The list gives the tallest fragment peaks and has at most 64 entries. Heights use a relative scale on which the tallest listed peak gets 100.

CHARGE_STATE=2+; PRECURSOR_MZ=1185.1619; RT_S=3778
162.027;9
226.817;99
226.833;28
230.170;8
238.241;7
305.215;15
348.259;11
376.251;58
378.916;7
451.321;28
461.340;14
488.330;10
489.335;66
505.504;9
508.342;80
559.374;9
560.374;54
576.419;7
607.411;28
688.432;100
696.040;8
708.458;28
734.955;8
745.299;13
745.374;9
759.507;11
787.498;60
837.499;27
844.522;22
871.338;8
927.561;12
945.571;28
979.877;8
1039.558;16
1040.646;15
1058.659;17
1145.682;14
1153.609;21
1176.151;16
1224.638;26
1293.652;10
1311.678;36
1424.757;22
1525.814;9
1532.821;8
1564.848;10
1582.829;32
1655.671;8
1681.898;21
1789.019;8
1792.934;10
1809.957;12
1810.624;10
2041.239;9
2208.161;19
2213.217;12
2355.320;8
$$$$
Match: (+304.21)-AIAQVGTISANSDETVGK(+304.21) (0.99)
Modified residues: a TMTpro tag on the N-terminus and a TMTpro tag on K18
Molecular formula: C89[13C]14H175N23[15N]4O35
Monoisotopic mass: 2368.3095 Da
Precursor mass error: -0.1 ppm
Matched intensity: 74%
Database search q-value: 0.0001
Neutral mass: 2368.309 Da
Fragment matches: 451.32 is y1 | 508.34 is y2 | 607.41 is y3 | 708.46 is y4 | 837.50 is y5 | 1039.56 is y7 | 1153.61 is y8 | 1224.64 is y9 | 1311.68 is y10 | 1424.76 is y11 | 1525.81 is y12 | 1582.83 is y13 | 1681.90 is y14 | 1809.96 is y15 | 376.25 is b1 | 489.34 is b2 | 560.37 is b3 | 688.43 is b4 | 787.50 is b5 | 844.52 is b6 | 945.57 is b7 | 1058.66 is b8 | 1145.68 is b9 | 1532.82 is b13 | 1293.65 is y10-H2O | 1792.93 is y15-NH3 | 927.56 is b7-H2O | 1040.65 is b8-H2O | 348.26 is a1 | 461.34 is a2 | 759.51 is a5 | 1176.15 is parent-H2O^2 | 305.22 is cleaved tag

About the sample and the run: The proteins had been digested by trypsin. Data acquired on Orbitrap Fusion Lumos.